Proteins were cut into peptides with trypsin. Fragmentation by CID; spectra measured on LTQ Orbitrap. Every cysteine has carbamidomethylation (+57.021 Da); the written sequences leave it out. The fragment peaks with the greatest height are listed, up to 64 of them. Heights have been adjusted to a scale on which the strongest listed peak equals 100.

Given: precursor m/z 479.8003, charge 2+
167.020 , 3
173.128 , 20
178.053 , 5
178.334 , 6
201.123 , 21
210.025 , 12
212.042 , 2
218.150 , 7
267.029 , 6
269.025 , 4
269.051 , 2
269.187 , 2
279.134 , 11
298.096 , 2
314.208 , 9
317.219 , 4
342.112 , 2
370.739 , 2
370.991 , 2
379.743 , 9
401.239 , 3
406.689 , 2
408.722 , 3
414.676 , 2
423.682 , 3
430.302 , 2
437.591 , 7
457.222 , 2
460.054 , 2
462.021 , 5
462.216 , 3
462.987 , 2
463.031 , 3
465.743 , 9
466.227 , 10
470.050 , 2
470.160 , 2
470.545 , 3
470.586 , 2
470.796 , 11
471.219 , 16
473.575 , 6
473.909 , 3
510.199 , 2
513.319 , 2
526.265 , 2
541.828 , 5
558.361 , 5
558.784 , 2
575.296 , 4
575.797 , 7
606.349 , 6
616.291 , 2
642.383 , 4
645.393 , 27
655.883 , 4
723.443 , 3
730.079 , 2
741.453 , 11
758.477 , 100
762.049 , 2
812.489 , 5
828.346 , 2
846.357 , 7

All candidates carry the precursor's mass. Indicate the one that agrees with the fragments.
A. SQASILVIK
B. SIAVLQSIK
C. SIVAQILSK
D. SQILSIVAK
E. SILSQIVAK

Option E.

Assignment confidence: high, 99%
Fragment assignments: 173.13 = a2 | 201.12 = b2 | 218.15 = y2 | 314.21 = b3 | 317.22 = y3 | 370.74 = y7-H2O²⁺ | 379.74 = y7²⁺ | 401.24 = b4 | 430.30 = y4 | 470.80 = parent-H2O²⁺ | 558.36 = y5 | 642.38 = b6 | 645.39 = y6 | 723.44 = b7-H2O | 741.45 = b7 | 758.48 = y7 | 812.49 = b8